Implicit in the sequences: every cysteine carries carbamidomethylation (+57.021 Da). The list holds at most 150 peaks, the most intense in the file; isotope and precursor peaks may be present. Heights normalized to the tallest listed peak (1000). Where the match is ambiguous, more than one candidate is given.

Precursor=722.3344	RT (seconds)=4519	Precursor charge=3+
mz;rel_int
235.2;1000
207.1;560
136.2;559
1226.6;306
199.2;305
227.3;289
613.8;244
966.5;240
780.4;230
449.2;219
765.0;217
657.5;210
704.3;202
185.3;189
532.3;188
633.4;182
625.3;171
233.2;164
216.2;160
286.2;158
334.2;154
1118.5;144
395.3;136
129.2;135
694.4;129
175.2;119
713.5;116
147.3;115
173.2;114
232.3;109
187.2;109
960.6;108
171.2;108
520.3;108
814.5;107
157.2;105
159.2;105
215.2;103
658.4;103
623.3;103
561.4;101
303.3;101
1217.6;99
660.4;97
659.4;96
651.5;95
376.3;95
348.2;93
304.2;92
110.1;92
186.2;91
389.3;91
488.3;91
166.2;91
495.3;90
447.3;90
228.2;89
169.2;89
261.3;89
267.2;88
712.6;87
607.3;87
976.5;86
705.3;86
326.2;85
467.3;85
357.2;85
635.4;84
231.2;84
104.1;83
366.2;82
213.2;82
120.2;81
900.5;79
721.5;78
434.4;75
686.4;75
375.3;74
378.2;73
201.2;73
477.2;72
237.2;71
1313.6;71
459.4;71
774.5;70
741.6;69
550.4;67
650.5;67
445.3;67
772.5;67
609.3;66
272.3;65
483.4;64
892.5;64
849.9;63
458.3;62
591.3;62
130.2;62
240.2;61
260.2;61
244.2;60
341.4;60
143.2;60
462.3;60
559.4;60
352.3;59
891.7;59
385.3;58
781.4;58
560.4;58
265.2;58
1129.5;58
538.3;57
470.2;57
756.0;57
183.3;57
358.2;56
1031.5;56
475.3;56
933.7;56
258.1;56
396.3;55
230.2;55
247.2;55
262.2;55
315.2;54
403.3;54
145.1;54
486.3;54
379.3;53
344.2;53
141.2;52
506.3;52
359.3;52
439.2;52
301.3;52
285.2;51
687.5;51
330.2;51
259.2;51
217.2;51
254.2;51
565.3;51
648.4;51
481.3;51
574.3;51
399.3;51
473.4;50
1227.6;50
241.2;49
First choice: AYMTAVSQSPYWFTHYGR (confident, 99%)
Modifications: none | Elemental formula: C101H137N25O27S | Monoisotopic mass: 2163.9836 Da | Precursor error: -1.0 ppm | Share of listed intensity explained: 37% | Protein: Uncharacterized protein (SPN3US_0013, G5DEA6) | Taxon: Salmonella phage | Measured neutral mass: 2163.981 Da | Order not shown by the fragments: A1-Y2, S7-Q8
Peaks accounted for:
Imm-M: 104.1
Imm-H: 110.1
Imm-F: 120.2
Imm-Y: 136.2
Imm-W: 159.2
y1+: 175.2
a2+: 207.1
y2+: 232.3
b2+: 235.2
b3-H2O+: 348.2
b3+: 366.2
y3-NH3+: 378.2
y3+: 395.3
b4-H2O+: 449.2
b4+: 467.3
b9++: 470.2
b5-H2O+: 520.3
y4+: 532.3
b5+: 538.3
y9++: 613.8
y5+: 633.4
y10++: 657.5
y12++: 765.0
y6+: 780.4
y6+ isotope: 781.4
y13++: 814.5
y15++: 900.5
y7+: 966.5
y8+: 1129.5
y9+: 1226.6
y9+ isotope: 1227.6
y10+: 1313.6

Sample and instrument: Organism of origin: Salmonella phage SPN3US. Sample details: material: cells; medium: M9CA medium with glucose. The digest was prepared with trypsin. Recorded on Orbitrap Fusion Lumos. Fragment tolerance: 0.5 m/z.